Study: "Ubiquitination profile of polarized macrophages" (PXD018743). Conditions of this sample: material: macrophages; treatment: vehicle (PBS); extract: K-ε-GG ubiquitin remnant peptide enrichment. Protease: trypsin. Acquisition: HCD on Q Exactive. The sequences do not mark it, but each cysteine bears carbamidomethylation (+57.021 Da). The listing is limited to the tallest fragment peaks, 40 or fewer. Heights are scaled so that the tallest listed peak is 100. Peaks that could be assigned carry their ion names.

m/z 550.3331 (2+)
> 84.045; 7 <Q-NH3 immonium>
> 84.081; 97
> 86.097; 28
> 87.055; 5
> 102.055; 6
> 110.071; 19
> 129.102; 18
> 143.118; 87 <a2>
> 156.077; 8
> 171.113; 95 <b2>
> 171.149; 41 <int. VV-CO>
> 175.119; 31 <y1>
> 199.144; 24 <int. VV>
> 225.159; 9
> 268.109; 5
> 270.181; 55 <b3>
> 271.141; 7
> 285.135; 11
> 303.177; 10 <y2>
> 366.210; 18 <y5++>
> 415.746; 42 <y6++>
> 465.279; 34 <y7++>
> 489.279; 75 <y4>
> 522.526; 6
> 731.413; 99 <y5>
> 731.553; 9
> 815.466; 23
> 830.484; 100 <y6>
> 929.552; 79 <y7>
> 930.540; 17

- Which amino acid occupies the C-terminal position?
  Arginine [R].

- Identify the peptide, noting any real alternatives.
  {"AVVVK(gg)SVQR": 0.99}

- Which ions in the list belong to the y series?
  y1, y2, y4, y5, y6 and y7.

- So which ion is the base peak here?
  m/z 830.484 is labelled y6, which refers to the last 6 residues (VKSVQR), charge 1+.

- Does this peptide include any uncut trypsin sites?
  None were missed.

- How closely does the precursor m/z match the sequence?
  The calculated value is m/z 550.3327, and the resulting error is +0.6 ppm.